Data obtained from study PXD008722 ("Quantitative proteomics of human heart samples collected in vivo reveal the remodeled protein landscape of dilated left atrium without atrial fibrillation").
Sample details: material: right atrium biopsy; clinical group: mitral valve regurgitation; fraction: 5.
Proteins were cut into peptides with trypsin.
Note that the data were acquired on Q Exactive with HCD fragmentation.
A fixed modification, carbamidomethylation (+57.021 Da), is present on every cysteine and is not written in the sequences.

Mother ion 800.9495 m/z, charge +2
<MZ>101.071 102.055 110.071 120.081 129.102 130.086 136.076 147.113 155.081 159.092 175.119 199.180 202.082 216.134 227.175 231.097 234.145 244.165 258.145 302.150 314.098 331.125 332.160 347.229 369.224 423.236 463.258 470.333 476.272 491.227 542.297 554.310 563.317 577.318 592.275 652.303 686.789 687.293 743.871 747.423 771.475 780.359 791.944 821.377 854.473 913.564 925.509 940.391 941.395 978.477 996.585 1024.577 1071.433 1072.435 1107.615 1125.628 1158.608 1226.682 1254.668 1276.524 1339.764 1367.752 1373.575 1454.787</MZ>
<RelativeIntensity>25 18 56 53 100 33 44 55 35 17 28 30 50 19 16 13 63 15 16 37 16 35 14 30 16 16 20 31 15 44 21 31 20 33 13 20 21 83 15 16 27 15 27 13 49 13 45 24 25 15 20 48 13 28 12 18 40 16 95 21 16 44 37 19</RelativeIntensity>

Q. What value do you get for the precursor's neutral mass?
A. Neutral mass: 1599.884 Da; formula: (m/z − 1.00728) × 2.

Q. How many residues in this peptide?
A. Length: 14 residues.

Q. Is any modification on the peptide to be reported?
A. No, nothing to report.

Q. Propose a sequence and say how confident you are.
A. {"IIRDLQDAVTELSK": "99%"}

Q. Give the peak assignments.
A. immonium Q (101.071) | immonium E (102.055) | y1-H2O (129.102) | y1-NH3 (130.086) | y1 (147.113) | a2 (199.180) | y2-H2O (216.134) | b2 (227.175) | y2 (234.145) | y3 (347.229) | b8 2+ (463.258) | y4 (476.272) | b10-H2O 2+ (554.310) | b10 2+ (563.317) | y5 (577.318) | y7 (747.423) | p-H2O 2+ (791.944) | b7 (854.473) | b8 (925.509) | a9 (996.585) | b9 (1024.577) | b10-H2O (1107.615) | b10 (1125.628) | b11 (1254.668) | a12 (1339.764) | b12 (1367.752) | b13 (1454.787)
Likely also present: IIPGFMCQGGDFTR (2+, m/z 799.88): y1 (175.119) | y3 (423.236) | y6 (652.303) | y7 (780.359) | y8 (940.391) | y9 (1071.433)